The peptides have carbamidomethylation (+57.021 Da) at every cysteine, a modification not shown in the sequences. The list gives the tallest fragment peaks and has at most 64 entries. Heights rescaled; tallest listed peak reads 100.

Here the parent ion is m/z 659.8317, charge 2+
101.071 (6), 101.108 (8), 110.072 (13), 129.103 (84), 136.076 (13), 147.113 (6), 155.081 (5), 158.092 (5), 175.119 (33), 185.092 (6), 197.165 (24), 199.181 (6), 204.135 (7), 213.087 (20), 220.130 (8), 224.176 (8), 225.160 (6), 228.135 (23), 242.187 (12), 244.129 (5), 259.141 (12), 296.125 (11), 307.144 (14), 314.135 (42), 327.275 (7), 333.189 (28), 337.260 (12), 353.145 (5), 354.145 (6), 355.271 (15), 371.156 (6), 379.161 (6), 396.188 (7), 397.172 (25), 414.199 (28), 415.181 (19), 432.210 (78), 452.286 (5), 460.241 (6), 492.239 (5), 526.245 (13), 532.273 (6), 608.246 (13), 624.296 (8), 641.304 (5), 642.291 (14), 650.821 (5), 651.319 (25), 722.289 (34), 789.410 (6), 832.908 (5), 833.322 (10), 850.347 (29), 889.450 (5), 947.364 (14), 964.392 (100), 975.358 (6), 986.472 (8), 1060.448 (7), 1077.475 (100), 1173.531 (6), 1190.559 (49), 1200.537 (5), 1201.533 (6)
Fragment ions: 175.12 = y1 +R, 333.19 = y3 +SA, 608.25 = y5 +CD, 722.29 = y6 +N, 850.35 = y7 +Q, 964.39 = y8 +N, 1077.48 = y9 +I, 1190.56 = y10 +L, 242.19 = b2 +KL, 355.27 = b3 +I, 986.47 = b8, 158.09 = y1-NH3, 833.32 = y7-NH3, 947.36 = y8-NH3, 1060.45 = y9-NH3, 1173.53 = y10-NH3, 224.18 = b2-H2O, 225.16 = b2-NH3, 337.26 = b3-H2O, 452.29 = b4-NH3, 101.11 = a1, 327.28 = a3, 650.82 = parent-H2O²⁺, 651.32 = parent-NH3²⁺, 228.14 = IN internal, 101.07 = immonium Q
Top candidate: KLINQNCDSAR
Estimated confidence: 99%
PTMs: only the fixed ones
Molecular formula: C52H91N19O19S
Calculated mass: 1317.6459 Da
Bonds covered: 8 of 10
Measured neutral mass: 1317.649 Da

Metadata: Sample: Homo sapiens. Sample conditions: material: stimulated saliva; extract: LysC and trypsin digest; method: nano-LC C18 reversed phase, Q Exactive HF, top12 DDA HCD. Ion dissociation was performed by HCD.